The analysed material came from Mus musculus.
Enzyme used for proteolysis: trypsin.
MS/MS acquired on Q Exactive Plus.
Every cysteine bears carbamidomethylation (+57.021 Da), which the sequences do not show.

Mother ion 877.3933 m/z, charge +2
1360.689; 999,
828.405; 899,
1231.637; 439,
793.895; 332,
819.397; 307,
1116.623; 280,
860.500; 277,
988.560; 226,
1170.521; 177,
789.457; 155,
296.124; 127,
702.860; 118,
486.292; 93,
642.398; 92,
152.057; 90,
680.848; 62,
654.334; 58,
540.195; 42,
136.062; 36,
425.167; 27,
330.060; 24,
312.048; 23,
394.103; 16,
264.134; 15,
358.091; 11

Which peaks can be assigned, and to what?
{"y_4": 486.292, "y_5": 642.398, "y_6": 789.457, "y_7": 860.500, "y_8": 988.560, "y_9": 1116.623, "y_10": 1231.637, "y_11": 1360.689, "y_11(2+)": 680.848, "y_13(2+)": 793.895, "b_3": 394.103, "b_3-H3PO4": 296.124, "b_4-H3PO4": 425.167, "b_5-H3PO4": 540.195, "b_10-H3PO4": 1170.521, "precursor-H3PO4(2+)": 828.405}

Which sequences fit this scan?
  S(ph)PEEDQQAFRPLEK (very high)

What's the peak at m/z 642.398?
What appears at m/z 642.398 is y_5, namely the last 5 residues (RPLEK), charge 1+.

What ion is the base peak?
What appears at m/z 1360.689 is y_11, namely the last 11 residues (EDQQAFRPLEK), charge 1+.

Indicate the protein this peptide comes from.
Nestin (Nes, Q6P5H2), residues 688 to 701.

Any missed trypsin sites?
Missed sites: 0.